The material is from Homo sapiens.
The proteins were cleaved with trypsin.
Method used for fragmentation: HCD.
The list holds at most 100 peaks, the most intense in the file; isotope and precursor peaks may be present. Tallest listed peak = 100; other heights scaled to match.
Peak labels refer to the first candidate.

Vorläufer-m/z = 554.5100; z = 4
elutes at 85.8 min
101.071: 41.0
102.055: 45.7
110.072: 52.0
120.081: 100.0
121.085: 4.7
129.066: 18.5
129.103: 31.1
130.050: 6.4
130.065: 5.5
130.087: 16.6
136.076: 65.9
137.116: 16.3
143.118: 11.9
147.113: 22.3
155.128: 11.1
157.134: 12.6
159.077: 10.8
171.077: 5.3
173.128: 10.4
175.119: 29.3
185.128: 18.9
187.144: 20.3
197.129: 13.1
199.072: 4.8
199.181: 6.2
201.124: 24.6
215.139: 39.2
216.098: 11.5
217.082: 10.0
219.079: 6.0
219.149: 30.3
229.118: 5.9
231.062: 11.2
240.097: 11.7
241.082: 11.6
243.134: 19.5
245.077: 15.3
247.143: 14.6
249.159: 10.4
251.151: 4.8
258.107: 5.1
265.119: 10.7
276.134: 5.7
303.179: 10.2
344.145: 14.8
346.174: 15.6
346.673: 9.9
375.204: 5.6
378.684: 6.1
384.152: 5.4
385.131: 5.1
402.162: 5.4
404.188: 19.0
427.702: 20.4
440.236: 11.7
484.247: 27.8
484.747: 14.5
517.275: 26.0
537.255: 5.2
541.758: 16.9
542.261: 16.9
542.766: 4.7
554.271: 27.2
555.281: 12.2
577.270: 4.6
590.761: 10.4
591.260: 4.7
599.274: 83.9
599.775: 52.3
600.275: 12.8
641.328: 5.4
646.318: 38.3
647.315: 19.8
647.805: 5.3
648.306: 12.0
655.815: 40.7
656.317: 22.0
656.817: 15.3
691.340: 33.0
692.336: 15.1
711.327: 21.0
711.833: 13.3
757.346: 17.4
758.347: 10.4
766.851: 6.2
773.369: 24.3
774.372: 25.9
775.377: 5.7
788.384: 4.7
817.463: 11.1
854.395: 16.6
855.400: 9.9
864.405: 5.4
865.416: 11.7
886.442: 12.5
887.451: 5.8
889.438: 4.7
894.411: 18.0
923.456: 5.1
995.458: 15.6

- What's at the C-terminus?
  Arginine, symbol R.

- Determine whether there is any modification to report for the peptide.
  Affirmative: deamidation on N10.

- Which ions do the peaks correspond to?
  175.119: y1, 303.179: y2, 440.236: y3, 691.340: y5, 346.174: y5++, 854.395: y6, 427.702: y6++, 484.247: y7++, 541.758: y8++, 599.274: y9++, 655.815: y10++, 247.143: b2, 375.204: b3, 648.306: b6, 537.255: y4-NH3, 590.761: y9-NH3++, 711.327: y11-NH3++, 219.149: a2, 159.077: int(GT), 199.072: int(TD-H2O), 201.124: int(LN[+0.9840]-CO), 217.082: int(TD), 229.118: int(LN[+0.9840]), 231.062: int(N[+0.9840]D), 240.097: int(EQ-H2O), 245.077: int(DE), 258.107: int(EQ), 276.134: int(FQ), 344.145: int(LN[+0.9840]D), 402.162: int(QGTD), 101.071: imm Q, 102.055: imm E, 110.072: imm H, 120.081: imm F, 136.076: imm Y, 121.085: imm F 13C, 346.673: y5++ 13C, 484.747: y7++ 13C, 542.261: y8++ 13C, 542.766: y8++ 13C2, 591.260: y9-NH3++ 13C, 599.775: y9++ 13C, 600.275: y9++ 13C2, 656.317: y10++ 13C, 656.817: y10++ 13C2, 711.833: y11-NH3++ 13C, 855.400: y6 13C

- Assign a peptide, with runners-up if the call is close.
  VFQGTDEQLN[+0.9840]DLYHNHQR, very high

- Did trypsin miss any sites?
  None present.

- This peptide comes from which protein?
  DNA repair protein RAD50 (RAD50, Q92878), residues 296 to 313.

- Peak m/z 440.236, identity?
  The signal at m/z 440.236 corresponds to y3, namely the last 3 residues (HQR), charge 1+.